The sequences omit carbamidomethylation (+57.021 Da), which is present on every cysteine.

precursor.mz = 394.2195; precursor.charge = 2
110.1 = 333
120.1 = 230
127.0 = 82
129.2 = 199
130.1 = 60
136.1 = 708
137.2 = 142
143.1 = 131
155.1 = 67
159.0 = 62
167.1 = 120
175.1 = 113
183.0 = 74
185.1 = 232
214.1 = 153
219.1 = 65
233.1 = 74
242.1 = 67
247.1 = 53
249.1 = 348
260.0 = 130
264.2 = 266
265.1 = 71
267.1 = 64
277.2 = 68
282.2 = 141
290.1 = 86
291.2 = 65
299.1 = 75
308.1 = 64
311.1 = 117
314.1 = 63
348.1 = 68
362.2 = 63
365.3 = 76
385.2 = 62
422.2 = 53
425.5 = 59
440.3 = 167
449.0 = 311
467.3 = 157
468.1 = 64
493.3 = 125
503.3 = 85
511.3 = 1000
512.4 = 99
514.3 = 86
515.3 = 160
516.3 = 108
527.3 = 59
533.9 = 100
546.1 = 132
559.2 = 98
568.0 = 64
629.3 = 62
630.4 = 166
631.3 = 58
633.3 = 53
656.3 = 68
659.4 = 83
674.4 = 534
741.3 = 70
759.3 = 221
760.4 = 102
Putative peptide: IYAGTPR(+10)
ID confidence: almost certain
Other contenders: nothing close
PTMs: a heavy SILAC label on R7
Chemical formula: C29[13C]6H56N6[15N]4O10
Calculated mass: 786.4264 Da
Intensity explained: 45%
Backbone bonds with an ion: 5 of 6
Source protein: Nuclear pore complex protein Nup155 (NUP155, O75694)
Protein positions: 1254-1260
Organism: Homo sapiens
Fragment matches:
511.3: y5
136.1: imm. Y
674.4: y6
249.1: a2
264.2: y2-H2O
185.1: y1
440.3: y4
282.2: y2
493.3: y5-H2O
167.1: y1-H2O
512.4: y5+i
365.3: y3-H2O
348.1: b3
277.2: b2
656.3: y6-H2O
385.2: parent-H2O(2+)
422.2: y4-H2O

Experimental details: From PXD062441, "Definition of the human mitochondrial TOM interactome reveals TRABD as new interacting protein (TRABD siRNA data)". Species of origin: Homo sapiens. The study maps the human mitochondrial TOM complex interactome and identifies TRABD as a new interactor. In this dataset, HEK293 cells were treated with TRABD siRNA or non-targeting siRNA, SILAC labelled, and lysates were mixed to measure the effect of TRABD knockdown on the cellular proteome, in four biological replicates with a label switch. Recorded for this sample: strain: HEK293 Flp-In T-REx; material: whole cell lysate; medium: SILAC DMEM high glucose with 10% dialyzed FBS; time: 72 h after siRNA transfection; silac mix: TRABD siRNA versus non-targeting siRNA. For digestion, trypsin was used. Instrument: Orbitrap Ascend (fragmentation by HCD). Fragments were measured at unit resolution, so match them within 0.5 m/z.